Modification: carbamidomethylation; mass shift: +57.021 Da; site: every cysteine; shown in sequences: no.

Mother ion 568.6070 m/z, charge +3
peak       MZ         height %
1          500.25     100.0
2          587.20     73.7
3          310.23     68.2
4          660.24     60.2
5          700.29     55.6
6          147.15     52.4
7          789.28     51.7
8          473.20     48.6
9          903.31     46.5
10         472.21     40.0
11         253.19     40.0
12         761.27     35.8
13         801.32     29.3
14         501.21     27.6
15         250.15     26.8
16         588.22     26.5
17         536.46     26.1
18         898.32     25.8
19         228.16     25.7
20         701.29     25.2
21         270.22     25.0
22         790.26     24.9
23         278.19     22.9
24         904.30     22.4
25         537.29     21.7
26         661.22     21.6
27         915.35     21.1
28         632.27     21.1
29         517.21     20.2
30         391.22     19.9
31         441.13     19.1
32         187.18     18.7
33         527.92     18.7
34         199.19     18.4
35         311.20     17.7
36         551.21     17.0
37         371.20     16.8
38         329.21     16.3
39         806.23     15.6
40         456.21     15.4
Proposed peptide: IRTECENTLNYYK (99%)
Elemental formula: C73H114N20O25S
Precursor error: +0.4 ppm
Explained intensity: 70%
Cleavages seen: 11 of 12
Precursor neutral mass: 1702.799 Da
Stretches of unproven order: I1-R2
Peak annotations: y1 = 147.15 | b2 = 270.22 | y2 = 310.23 | b3 = 371.20 | y3-NH3 = 456.21 | a4 = 472.21 | y3 = 473.20 | b4 = 500.25 | b4 isotope = 501.21 | y4 = 587.20 | y4 isotope = 588.22 | a5 = 632.27 | b5 = 660.24 | b5 isotope = 661.22 | y5 = 700.29 | y5 isotope = 701.29 | b6 = 789.28 | b6 isotope = 790.26 | y6 = 801.32 | y7-NH3 = 898.32 | b7 = 903.31 | b7 isotope = 904.30 | y7 = 915.35

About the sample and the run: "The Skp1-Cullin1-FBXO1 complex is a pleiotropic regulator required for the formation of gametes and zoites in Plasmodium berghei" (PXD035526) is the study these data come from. Taxonomy: Plasmodium berghei anka. Low-resolution MS/MS; allow 0.5 m/z on fragment masses.